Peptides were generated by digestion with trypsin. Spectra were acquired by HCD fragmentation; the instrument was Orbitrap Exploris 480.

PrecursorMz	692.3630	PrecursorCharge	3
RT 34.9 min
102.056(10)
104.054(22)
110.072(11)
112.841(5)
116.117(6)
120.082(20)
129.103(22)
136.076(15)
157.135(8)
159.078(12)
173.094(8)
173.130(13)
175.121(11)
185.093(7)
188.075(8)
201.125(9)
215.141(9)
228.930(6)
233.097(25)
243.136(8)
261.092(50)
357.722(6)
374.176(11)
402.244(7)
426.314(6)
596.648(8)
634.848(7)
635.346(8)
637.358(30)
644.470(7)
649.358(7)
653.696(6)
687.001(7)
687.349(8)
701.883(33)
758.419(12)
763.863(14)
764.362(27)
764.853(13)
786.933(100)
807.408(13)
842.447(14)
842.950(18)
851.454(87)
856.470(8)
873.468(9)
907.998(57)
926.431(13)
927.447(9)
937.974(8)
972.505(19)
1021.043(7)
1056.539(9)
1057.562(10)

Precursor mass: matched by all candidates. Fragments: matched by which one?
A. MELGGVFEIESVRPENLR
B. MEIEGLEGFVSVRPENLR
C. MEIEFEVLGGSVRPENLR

Answer: B, MEIEGLEGFVSVRPENLR.

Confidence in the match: almost certain
What each peak is: [(102.056, "immonium E"), (104.054, "immonium M"), (120.082, "immonium F"), (175.121, "y1+"), (215.141, "internal EI-CO"), (233.097, "a2+"), (243.136, "internal EI"), (261.092, "b2+"), (374.176, "b3+"), (402.244, "y3+"), (637.358, "y11++"), (701.883, "y12++"), (758.419, "y13++"), (786.933, "y14++"), (842.447, "y15-H2O++"), (842.950, "y15-NH3++"), (851.454, "y15++"), (907.998, "y16++"), (972.505, "y17++")]